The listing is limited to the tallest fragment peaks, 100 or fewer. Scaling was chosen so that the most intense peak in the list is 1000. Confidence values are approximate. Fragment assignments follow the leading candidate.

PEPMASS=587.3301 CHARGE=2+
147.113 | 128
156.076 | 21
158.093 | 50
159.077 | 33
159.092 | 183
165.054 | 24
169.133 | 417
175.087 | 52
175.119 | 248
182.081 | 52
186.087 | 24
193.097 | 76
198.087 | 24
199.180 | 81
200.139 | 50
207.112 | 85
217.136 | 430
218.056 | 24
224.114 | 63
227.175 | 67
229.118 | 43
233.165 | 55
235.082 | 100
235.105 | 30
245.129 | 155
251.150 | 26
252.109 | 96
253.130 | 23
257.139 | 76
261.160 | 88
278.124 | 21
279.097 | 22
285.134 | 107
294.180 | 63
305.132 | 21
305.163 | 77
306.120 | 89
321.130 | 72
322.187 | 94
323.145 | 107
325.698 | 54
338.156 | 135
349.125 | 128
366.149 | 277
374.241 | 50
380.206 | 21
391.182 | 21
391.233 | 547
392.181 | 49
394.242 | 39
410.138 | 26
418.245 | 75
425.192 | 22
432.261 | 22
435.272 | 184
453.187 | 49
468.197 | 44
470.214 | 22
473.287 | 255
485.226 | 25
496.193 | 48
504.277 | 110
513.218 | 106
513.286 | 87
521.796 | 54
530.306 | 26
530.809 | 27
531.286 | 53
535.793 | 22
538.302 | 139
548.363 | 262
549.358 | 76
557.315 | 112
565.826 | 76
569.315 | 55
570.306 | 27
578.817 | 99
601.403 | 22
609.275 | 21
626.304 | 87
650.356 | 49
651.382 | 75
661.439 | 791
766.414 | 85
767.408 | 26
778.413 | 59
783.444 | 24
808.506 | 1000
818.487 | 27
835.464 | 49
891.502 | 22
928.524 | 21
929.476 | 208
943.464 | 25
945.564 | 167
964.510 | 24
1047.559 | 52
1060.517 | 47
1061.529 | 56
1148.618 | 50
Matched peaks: 175.119 (y_1 +R), 322.187 (y_2 +F), 435.272 (y_3 +L), 661.439 (y_5 +LI), 808.506 (y_6 +F), 945.564 (y_7 +H), 473.287 (y_7 2+), 530.306 (y_8 2+ +N), 366.149 (b_3 +[+43.0058]-ANH), 513.218 (b_4 +F), 626.304 (b_5 +L), 158.093 (y_1-NH3), 305.163 (y_2-NH3), 418.245 (y_3-NH3), 521.796 (y_8-NH3 2+), 349.125 (b_3-NH3), 496.193 (b_4-NH3), 609.275 (b_5-NH3), 338.156 (a_3), 485.226 (a_4), 578.817 (precursor-NH3 2+), 199.180 (int. LI-CO), 224.114 (int. NH-CO), 227.175 (int. LI), 233.165 (int. FL-CO), 252.109 (int. NH), 257.139 (int. HF-CO), 261.160 (int. FL), 285.134 (int. HF), 374.241 (int. FLI), 530.809 (y_8 2+ M+1)
Leading candidate: [+43.0058]-ANHFLILFR
Posterior probability: 90%
Elemental formula: C56H84N16O12
Cleavages seen: 8 of 8
Protein: Calmodulin regulated spectrin-associated protein family, member 3 (Camsap3, A0A8I6AHT4)
Residues: 1187-1195
Neutral mass: 1172.646 Da
Order not shown by the fragments: none

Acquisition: Species sampled: Rattus norvegicus. enzyme=trypsin. The mass spectrometer used was Q Exactive, with HCD as the fragmentation method.